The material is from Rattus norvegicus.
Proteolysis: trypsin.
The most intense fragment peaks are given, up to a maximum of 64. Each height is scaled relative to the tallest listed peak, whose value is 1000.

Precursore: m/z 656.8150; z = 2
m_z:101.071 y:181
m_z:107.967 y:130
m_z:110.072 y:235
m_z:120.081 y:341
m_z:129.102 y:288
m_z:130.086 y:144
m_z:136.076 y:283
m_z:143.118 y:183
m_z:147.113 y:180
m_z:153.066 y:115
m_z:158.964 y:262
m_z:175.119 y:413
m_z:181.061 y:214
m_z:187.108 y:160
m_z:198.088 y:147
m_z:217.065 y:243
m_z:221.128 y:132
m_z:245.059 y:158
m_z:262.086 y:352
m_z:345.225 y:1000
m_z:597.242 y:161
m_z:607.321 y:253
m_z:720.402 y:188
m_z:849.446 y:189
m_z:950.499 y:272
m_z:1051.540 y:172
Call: M(+15.99)NTTEIFDGIR
Confidence in the match: very strong
Modified residues: oxidation on M1
Formula: C55H89N15O20S
Theoretical neutral mass: 1311.6129 Da
Mass error: +1.9 ppm
Intensity explained: 54%
Cleavages seen: 7 of 10
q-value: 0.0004
Protein: Sulfotransferase (Sult5a1, D4ADX9)
Position in protein: 19-29
Protein's organism: Rattus norvegicus
Measured neutral mass: 1311.615 Da
Order not shown by the fragments: M1-N2, F7-D8, G9-I10
Fragment assignments: 175.12 is y1+ +R, 345.23 is y3+ +GI, 607.32 is y5+ +FD, 720.40 is y6+ +I, 849.45 is y7+ +E, 950.50 is y8+ +T, 1051.54 is y9+ +T, 262.09 is b2+ +M(+15.99)N, 198.09 is b2-CH4SO+, 245.06 is b2-NH3+, 120.08 is immonium F